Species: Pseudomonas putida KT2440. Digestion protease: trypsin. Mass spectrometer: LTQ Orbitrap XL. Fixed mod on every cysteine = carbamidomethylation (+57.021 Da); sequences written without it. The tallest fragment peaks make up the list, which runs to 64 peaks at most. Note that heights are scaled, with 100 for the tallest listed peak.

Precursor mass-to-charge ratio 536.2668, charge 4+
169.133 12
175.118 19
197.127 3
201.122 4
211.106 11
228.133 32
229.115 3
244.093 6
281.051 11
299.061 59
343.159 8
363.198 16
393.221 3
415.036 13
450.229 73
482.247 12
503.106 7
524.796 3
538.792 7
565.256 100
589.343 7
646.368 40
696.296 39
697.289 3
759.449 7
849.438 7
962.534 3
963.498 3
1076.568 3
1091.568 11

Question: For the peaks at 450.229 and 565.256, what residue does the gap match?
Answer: The match is aspartate (D): gap 115.027, residue mass 115.027.

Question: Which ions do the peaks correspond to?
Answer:
m/z 175.118: y1
m/z 363.198: y3
m/z 450.229: y4
m/z 565.256: y5
m/z 696.296: y6
m/z 228.133: b2
m/z 343.159: b3
m/z 482.247: b9++
m/z 1076.568: b10
m/z 538.792: b10++
m/z 211.106: b2-NH3
m/z 201.122: internal-DL-CO
m/z 229.115: internal-DL
m/z 244.093: internal-QD
m/z 393.221: internal-AIHA

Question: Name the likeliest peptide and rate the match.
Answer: VQDLDAIHALLEQMDSSTR, 99%

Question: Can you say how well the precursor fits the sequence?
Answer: The mass error is -2.0 ppm, as the calculated m/z is 536.2678.